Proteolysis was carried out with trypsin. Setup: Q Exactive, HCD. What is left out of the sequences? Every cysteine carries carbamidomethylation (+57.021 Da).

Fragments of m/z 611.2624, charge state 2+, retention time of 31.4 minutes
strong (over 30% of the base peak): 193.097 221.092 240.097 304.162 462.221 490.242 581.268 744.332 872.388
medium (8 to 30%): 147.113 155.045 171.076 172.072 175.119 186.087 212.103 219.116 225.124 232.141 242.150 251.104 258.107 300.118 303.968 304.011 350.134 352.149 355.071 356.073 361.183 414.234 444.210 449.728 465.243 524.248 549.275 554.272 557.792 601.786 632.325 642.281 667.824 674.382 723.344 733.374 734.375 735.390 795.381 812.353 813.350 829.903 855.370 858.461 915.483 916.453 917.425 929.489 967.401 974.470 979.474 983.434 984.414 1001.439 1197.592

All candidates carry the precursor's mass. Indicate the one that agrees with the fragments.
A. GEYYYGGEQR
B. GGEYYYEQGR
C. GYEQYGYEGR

Choice C, GYEQYGYEGR. Matched b and y ions stand at 3 for A, 2 for B and 10 for C.

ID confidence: 0.99
Interpreted peaks: y5 (581.27); a2 (193.10); y6 (744.33); y7 (872.39); b2 (221.09); int. EQ-18 (240.10); y2 (232.14); y8 (1001.44); y3 (361.18); int. EQ (258.11); y1 (175.12); y4 (524.25); y7-17 (855.37); y8-17 (984.41); b3 (350.13)